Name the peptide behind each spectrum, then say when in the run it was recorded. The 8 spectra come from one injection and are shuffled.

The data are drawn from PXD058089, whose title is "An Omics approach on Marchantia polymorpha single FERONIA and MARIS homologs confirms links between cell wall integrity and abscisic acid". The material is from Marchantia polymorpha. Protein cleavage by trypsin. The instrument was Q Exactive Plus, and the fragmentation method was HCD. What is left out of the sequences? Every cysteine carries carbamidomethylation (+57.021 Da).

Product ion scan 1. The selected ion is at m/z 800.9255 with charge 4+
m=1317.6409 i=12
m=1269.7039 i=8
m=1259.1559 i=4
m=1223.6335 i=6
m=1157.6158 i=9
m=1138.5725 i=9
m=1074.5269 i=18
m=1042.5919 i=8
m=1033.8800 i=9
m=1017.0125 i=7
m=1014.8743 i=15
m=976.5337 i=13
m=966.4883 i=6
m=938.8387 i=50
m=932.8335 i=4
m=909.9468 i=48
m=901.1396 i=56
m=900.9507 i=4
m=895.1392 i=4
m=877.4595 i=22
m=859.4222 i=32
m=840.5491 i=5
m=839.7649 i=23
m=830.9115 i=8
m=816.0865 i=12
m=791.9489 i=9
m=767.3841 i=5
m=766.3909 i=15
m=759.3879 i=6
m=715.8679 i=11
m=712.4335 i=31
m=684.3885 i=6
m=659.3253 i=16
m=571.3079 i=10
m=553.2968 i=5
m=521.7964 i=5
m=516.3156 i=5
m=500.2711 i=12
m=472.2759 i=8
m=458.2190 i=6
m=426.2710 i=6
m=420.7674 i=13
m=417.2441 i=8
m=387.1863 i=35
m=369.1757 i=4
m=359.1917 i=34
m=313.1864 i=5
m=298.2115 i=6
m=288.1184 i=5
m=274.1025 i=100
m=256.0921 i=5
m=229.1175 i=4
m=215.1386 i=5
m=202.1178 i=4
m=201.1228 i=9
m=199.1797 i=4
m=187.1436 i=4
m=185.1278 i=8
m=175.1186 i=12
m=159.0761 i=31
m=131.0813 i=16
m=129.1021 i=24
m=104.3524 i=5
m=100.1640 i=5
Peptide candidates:
1. TGDIIALAGLKDTITGETLCDSDKPVVLER (99%)
Labelled peaks: [(175.1186, "y1"), (417.2441, "y3"), (516.3156, "y4"), (712.4335, "y6"), (420.7674, "y7++"), (1042.5919, "y9"), (521.7964, "y9++"), (1157.6158, "y10"), (1317.6409, "y11"), (659.3253, "y11++"), (715.8679, "y12++"), (766.3909, "y13++"), (830.9115, "y14++"), (859.4222, "y15++"), (909.9468, "y16++"), (966.4883, "y17++"), (1017.0125, "y18++"), (1074.5269, "y19++"), (1138.5725, "y20++"), (759.3879, "y20+++"), (1223.6335, "y22++"), (816.0865, "y22+++"), (839.7649, "y23+++"), (877.4595, "y24+++"), (901.1396, "y25+++"), (938.8387, "y26+++"), (976.5337, "y27+++"), (1014.8743, "y28+++"), (1033.8800, "y29+++"), (159.0761, "b2"), (274.1025, "b3"), (387.1863, "b4"), (500.2711, "b5"), (571.3079, "b6"), (684.3885, "b7"), (1269.7039, "b13"), (256.0921, "b3-H2O"), (369.1757, "b4-H2O"), (553.2968, "b6-H2O"), (131.0813, "a2"), (359.1917, "a4"), (472.2759, "a5"), (185.1278, "IA internal"), (187.1436, "TI-CO internal"), (201.1228, "DI-CO internal"), (215.1386, "TI internal"), (229.1175, "DI internal"), (288.1184, "TGE internal"), (298.2115, "IIA internal"), (313.1864, "ALAG internal")]
Recorded at 88.0 min

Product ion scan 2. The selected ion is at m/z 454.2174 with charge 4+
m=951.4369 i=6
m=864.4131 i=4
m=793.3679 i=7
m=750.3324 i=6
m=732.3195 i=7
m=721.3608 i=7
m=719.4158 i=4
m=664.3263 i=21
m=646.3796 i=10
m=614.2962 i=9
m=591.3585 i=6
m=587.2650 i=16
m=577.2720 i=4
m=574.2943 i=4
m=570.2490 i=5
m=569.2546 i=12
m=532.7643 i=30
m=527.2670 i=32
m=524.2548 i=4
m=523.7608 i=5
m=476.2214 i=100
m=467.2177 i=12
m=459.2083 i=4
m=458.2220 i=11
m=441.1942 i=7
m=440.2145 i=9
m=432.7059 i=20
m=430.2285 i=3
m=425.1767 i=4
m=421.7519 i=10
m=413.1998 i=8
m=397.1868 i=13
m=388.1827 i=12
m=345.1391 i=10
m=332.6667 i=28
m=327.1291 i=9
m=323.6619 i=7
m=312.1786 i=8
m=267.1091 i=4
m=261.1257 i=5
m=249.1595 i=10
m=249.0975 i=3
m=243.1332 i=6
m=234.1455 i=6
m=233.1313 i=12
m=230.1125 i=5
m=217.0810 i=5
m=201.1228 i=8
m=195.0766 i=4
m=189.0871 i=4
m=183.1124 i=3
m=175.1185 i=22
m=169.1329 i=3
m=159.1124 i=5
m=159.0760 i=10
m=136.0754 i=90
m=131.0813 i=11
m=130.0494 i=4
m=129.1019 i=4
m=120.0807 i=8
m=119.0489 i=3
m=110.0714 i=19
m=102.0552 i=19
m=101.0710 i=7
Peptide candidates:
1. QTDLEYLSAEHSQHR (99%)
Labelled peaks: [(175.1185, "y1"), (312.1786, "y2"), (527.2670, "y4"), (664.3263, "y5"), (332.6667, "y5++"), (793.3679, "y6"), (397.1868, "y6++"), (864.4131, "y7"), (432.7059, "y7++"), (951.4369, "y8"), (476.2214, "y8++"), (532.7643, "y9++"), (614.2962, "y10++"), (230.1125, "b2"), (345.1391, "b3"), (458.2220, "b4"), (587.2650, "b5"), (750.3324, "b6"), (323.6619, "y5-H2O++"), (388.1827, "y6-H2O++"), (467.2177, "y8-H2O++"), (523.7608, "y9-H2O++"), (524.2548, "y9-NH3++"), (327.1291, "b3-H2O"), (440.2145, "b4-H2O"), (441.1942, "b4-NH3"), (569.2546, "b5-H2O"), (732.3195, "b6-H2O"), (101.0710, "a1"), (430.2285, "a4"), (131.0813, "SA-CO internal"), (159.0760, "SA internal"), (183.1124, "LS-H2O internal"), (189.0871, "TD-CO internal"), (201.1228, "LS internal"), (217.0810, "TD internal"), (243.1332, "LE internal"), (249.0975, "EH-H2O internal"), (267.1091, "EH internal"), (425.1767, "SAEH internal"), (459.2083, "TDLE internal"), (102.0552, "E immonium"), (110.0714, "H immonium"), (136.0754, "Y immonium")]
Recorded at 42.9 min

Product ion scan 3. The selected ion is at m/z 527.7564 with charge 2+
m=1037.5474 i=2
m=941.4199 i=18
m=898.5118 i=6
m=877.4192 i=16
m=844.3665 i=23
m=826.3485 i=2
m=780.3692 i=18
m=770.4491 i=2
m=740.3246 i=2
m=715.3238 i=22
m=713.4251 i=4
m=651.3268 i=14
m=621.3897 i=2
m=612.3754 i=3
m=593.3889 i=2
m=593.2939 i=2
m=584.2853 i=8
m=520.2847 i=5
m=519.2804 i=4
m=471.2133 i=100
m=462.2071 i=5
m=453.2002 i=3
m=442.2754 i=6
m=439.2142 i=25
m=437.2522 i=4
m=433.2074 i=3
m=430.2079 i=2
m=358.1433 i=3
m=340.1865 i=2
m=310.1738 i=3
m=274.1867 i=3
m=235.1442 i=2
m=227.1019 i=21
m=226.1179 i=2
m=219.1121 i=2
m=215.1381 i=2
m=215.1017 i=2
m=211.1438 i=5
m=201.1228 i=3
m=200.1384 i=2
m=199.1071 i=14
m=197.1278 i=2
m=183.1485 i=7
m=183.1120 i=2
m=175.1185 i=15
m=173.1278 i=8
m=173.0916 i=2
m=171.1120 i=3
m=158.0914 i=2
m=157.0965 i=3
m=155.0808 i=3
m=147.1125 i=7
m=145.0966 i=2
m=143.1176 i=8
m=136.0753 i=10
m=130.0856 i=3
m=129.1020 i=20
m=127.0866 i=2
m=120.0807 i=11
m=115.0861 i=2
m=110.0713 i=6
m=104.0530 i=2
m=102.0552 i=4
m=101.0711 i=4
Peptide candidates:
1. IPEMM(ox)YVR (98%)
Labelled peaks: [(175.1185, "y1"), (274.1867, "y2"), (437.2522, "y3"), (584.2853, "y4"), (715.3238, "y5"), (844.3665, "y6"), (941.4199, "y7"), (471.2133, "y7++"), (211.1438, "b2"), (340.1865, "b3"), (158.0914, "y1-NH3"), (520.2847, "y4-CH4SO"), (651.3268, "y5-CH4SO"), (780.3692, "y6-CH4SO"), (877.4192, "y7-CH4SO"), (439.2142, "y7-CH4SO++"), (462.2071, "y7-H2O++"), (183.1485, "a2"), (199.1071, "PE-CO internal"), (227.1019, "PE internal"), (358.1433, "PEM internal"), (102.0552, "E immonium"), (104.0530, "M immonium"), (136.0753, "Y immonium")]
Recorded at 56.1 min

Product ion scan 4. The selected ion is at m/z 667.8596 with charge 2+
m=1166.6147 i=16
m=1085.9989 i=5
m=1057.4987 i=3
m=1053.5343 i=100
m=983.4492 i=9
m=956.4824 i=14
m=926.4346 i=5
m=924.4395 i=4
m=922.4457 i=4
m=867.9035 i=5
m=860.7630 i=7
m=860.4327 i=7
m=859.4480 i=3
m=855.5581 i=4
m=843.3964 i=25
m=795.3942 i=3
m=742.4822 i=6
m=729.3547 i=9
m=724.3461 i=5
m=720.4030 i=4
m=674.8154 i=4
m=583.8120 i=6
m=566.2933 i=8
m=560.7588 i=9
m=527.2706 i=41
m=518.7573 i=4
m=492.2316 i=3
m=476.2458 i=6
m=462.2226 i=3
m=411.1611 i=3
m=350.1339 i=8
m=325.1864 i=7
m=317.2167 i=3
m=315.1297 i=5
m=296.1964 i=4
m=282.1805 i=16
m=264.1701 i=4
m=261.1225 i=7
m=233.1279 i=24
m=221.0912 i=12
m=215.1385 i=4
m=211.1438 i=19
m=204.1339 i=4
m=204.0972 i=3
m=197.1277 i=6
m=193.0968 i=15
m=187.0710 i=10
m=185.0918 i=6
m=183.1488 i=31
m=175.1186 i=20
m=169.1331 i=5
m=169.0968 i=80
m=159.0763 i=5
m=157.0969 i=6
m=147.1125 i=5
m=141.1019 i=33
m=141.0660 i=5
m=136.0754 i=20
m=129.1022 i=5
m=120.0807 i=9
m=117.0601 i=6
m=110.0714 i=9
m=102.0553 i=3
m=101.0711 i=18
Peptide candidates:
1. APLPLNYYLDR (99%)
Labelled peaks: [(175.1186, "y1"), (566.2933, "y4"), (729.3547, "y5"), (843.3964, "y6"), (956.4824, "y7"), (1053.5343, "y8"), (527.2706, "y8++"), (1166.6147, "y9"), (583.8120, "y9++"), (169.0968, "b2"), (282.1805, "b3"), (518.7573, "y8-NH3++"), (264.1701, "b3-H2O"), (141.1019, "a2"), (183.1488, "PL-CO internal"), (211.1438, "PL internal"), (325.1864, "PLN internal"), (136.0754, "Y immonium")]
Probable co-eluting peptide: ADQPYPSPVVLGHEITGEVVEHGPHTDEATR [z=5] - b2 187.0710, b3 315.1297, y4 476.2458, y8 926.4346, y9 983.4492
Recorded at 81.9 min

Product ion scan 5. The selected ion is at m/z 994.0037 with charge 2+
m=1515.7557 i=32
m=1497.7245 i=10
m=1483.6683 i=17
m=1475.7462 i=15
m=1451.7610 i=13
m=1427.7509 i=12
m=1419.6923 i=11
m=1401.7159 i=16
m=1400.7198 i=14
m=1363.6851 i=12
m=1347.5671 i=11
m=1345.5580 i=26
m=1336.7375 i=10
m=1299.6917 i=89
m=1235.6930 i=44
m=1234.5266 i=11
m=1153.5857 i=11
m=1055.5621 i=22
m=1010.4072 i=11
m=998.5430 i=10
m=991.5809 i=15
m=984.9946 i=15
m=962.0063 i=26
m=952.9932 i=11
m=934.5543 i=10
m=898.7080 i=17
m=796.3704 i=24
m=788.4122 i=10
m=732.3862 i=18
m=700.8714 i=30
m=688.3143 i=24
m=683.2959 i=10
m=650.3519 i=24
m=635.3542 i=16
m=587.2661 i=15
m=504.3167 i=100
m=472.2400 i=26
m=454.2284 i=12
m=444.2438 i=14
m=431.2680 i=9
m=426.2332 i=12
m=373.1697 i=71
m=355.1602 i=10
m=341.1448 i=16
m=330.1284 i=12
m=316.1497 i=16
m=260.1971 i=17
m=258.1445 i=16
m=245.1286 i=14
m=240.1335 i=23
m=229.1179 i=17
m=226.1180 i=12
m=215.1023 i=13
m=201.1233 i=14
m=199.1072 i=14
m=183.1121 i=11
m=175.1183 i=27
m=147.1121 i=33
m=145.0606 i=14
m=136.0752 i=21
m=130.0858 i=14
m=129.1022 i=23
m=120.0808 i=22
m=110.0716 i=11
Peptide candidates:
1. GSIDVDTPFGPM(ox)HLPFLK (99%)
Labelled peaks: [(147.1121, "y1"), (260.1971, "y2"), (504.3167, "y4"), (998.5430, "y8"), (1055.5621, "y9"), (1299.6917, "y11"), (650.3519, "y11++"), (1400.7198, "y12"), (700.8714, "y12++"), (1515.7557, "y13"), (145.0606, "b2"), (258.1445, "b3"), (373.1697, "b4"), (472.2400, "b5"), (587.2661, "b6"), (688.3143, "b7"), (1483.6683, "b14"), (129.1022, "y1-H2O"), (130.0858, "y1-NH3"), (934.5543, "y8-CH4SO"), (1235.6930, "y11-CH4SO"), (1336.7375, "y12-CH4SO"), (1451.7610, "y13-CH4SO"), (240.1335, "b3-H2O"), (355.1602, "b4-H2O"), (454.2284, "b5-H2O"), (1419.6923, "b14-CH4SO"), (444.2438, "a5"), (962.0063, "prec-CH4SO++"), (984.9946, "prec-H2O++"), (183.1121, "SI-H2O internal"), (199.1072, "TP internal"), (201.1233, "SI internal"), (215.1023, "DV internal"), (229.1179, "ID internal"), (245.1286, "PF internal"), (316.1497, "SID internal"), (330.1284, "DVD internal"), (683.2959, "PFGPM(ox)H internal"), (110.0716, "H immonium"), (120.0808, "F immonium"), (1401.7159, "y12 isotope")]
Recorded at 89.8 min

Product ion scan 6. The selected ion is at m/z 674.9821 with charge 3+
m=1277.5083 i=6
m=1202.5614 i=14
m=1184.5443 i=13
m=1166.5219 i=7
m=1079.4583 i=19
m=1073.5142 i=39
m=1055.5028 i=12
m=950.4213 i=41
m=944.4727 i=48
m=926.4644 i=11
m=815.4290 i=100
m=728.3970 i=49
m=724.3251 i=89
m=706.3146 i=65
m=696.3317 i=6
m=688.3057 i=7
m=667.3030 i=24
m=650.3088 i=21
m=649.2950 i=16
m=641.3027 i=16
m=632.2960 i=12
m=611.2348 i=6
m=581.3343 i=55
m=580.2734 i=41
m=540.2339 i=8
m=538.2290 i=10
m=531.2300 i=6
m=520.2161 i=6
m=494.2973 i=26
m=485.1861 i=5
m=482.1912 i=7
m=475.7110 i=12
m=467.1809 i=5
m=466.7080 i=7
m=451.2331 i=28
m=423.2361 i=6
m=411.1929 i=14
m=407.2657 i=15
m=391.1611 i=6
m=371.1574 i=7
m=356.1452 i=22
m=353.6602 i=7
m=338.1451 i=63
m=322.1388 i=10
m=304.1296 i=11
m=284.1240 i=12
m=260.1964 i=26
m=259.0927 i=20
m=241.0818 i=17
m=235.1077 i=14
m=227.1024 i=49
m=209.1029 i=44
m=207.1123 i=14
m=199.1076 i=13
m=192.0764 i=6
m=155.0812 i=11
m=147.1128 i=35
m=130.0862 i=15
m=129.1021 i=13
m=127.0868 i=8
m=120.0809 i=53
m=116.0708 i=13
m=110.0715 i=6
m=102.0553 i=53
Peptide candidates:
1. AHEIESGPEEESFSSFIK (99%)
Labelled peaks: [(147.1128, "y1"), (260.1964, "y2"), (407.2657, "y3"), (494.2973, "y4"), (581.3343, "y5"), (728.3970, "y6"), (815.4290, "y7"), (944.4727, "y8"), (1073.5142, "y9"), (1202.5614, "y10"), (650.3088, "y11++"), (209.1029, "b2"), (338.1451, "b3"), (451.2331, "b4"), (580.2734, "b5"), (667.3030, "b6"), (724.3251, "b7"), (411.1929, "b8++"), (950.4213, "b9"), (475.7110, "b9++"), (1079.4583, "b10"), (540.2339, "b10++"), (129.1021, "y1-H2O"), (130.0862, "y1-NH3"), (926.4644, "y8-H2O"), (1055.5028, "y9-H2O"), (1184.5443, "y10-H2O"), (641.3027, "y11-H2O++"), (649.2950, "b6-H2O"), (706.3146, "b7-H2O"), (353.6602, "b7-H2O++"), (466.7080, "b9-H2O++"), (531.2300, "b10-H2O++"), (423.2361, "a4"), (696.3317, "a7"), (127.0868, "GP-CO internal"), (155.0812, "GP internal"), (199.1076, "PE-CO internal"), (207.1123, "SF-CO internal"), (227.1024, "PE internal"), (235.1077, "SF internal"), (241.0818, "EE-H2O internal"), (259.0927, "EE internal"), (284.1240, "GPE internal"), (304.1296, "SFS-H2O internal"), (322.1388, "SFS internal"), (356.1452, "PEE internal"), (371.1574, "ESGP internal"), (485.1861, "PEEE internal"), (102.0553, "E immonium"), (110.0715, "H immonium"), (120.0809, "F immonium")]
Recorded at 75.6 min

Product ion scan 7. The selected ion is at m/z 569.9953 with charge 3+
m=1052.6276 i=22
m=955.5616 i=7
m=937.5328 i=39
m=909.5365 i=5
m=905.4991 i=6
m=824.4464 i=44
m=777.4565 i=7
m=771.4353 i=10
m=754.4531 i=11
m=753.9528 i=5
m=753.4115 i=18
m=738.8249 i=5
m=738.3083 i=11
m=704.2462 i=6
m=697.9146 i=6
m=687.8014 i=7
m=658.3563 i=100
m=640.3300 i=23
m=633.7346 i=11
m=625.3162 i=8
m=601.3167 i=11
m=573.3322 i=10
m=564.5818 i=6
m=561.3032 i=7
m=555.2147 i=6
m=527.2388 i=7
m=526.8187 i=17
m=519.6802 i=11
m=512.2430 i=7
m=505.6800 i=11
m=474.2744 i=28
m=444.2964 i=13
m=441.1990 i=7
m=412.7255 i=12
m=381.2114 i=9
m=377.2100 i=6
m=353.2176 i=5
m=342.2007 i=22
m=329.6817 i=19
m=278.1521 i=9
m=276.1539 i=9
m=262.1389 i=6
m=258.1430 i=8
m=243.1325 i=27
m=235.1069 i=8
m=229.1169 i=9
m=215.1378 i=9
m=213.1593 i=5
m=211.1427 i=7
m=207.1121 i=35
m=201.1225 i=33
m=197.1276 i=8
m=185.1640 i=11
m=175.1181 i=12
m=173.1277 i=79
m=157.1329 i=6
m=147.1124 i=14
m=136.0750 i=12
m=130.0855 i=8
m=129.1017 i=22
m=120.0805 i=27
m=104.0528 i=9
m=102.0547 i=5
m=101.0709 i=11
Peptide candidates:
1. KAPDDILALIPSPVMK (99%)
Labelled peaks: [(147.1124, "y1"), (278.1521, "y2"), (474.2744, "y4"), (561.3032, "y5"), (658.3563, "y6"), (329.6817, "y6++"), (771.4353, "y7"), (955.5616, "y9"), (527.2388, "b5"), (640.3300, "b6"), (753.4115, "b7"), (377.2100, "b7++"), (824.4464, "b8"), (412.7255, "b8++"), (937.5328, "b9"), (129.1017, "y1-H2O"), (130.0855, "y1-NH3"), (909.5365, "a9"), (342.2007, "DIL internal"), (381.2114, "PSPV internal"), (441.1990, "PDDI internal"), (625.3162, "PDDILA internal"), (104.0528, "M immonium")]
Recorded at 90.1 min

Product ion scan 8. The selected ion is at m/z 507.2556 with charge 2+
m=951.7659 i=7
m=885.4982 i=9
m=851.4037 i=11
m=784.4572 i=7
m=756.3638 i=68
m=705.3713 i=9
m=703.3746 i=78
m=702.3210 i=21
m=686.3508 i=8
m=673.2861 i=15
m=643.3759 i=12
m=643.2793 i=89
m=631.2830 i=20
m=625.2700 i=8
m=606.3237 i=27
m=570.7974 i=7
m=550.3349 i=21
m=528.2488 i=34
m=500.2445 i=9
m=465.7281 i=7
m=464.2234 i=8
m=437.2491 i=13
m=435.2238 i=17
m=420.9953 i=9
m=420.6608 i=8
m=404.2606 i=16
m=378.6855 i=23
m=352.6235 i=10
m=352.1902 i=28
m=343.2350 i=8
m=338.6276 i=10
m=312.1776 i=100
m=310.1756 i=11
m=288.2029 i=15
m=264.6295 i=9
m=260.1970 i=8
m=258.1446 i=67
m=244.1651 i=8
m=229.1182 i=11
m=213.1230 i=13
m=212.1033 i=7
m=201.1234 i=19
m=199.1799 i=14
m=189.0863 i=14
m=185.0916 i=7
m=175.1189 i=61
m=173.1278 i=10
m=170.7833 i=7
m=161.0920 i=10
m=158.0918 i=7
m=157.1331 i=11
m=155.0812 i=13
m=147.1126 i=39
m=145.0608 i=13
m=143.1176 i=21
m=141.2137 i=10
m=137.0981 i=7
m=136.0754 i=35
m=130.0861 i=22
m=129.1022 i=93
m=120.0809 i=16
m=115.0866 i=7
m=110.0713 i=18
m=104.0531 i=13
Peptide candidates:
1. SGLLDTDHR (99%)
Labelled peaks: [(175.1189, "y1"), (312.1776, "y2"), (528.2488, "y4"), (264.6295, "y4++"), (643.2793, "y5"), (756.3638, "y6"), (378.6855, "y6++"), (435.2238, "y7++"), (145.0608, "b2"), (258.1446, "b3"), (158.0918, "y1-NH3"), (625.2700, "y5-H2O"), (201.1234, "LD-CO internal"), (229.1182, "LD internal"), (110.0713, "H immonium")]
Probable co-eluting peptide: KADGAGMALPSDTKR [z=3] - y3 404.2606, b6 500.2445, y5 606.3237, b7 631.2830, b8 702.3210, y6 703.3746
Recorded at 28.4 min